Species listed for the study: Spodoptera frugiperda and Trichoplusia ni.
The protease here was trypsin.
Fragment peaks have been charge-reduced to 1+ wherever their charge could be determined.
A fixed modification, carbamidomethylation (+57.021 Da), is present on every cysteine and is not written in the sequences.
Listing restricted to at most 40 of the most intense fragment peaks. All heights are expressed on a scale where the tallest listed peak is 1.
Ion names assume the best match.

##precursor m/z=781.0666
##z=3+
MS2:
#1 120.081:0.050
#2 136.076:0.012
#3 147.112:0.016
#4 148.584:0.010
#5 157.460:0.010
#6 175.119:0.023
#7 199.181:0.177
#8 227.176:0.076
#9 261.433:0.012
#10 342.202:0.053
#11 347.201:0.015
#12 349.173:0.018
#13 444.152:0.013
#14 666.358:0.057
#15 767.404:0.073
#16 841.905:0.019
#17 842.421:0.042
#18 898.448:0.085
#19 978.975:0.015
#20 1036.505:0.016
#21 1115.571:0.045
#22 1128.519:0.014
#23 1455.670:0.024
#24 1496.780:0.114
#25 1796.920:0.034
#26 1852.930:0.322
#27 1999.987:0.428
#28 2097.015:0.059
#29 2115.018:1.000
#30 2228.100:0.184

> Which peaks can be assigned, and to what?
175.119 [y1 +R]; 347.201 [y3 +AT]; 666.358 [y6 +GYV]; 767.404 [y7 +T]; 898.448 [y8 +M]; 1128.519 [y10 +TE]; 1455.670 [y13 +PTE]; 841.905 [y15^2 +AR]; 1852.930 [y17 +GL]; 1999.987 [y18 +F]; 2115.018 [y19 +D]; 2228.100 [y20 +L]; 227.176 [b2 +IL]; 342.202 [b3 +D]; 2097.015 [y19-18]; 199.181 [a2]; 120.081 [immonium F]; 136.076 [immonium Y]

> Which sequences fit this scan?
ILDFGLARPTETEMTGYVATR (prob. 0.99)

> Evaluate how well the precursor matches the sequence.
The calculated m/z comes out at 781.0667, for an error of -0.2 ppm.

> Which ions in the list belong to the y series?
y1, y3, y6, y7, y8, y10, y13, y15, y17, y18, y19 and y20.

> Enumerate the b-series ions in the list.
b2 and b3.

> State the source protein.
mitogen-activated protein kinase (LOC118270255, A0A9R0D697, Spodoptera frugiperda), residues 162 to 182; number of other genes with the same peptide: 2.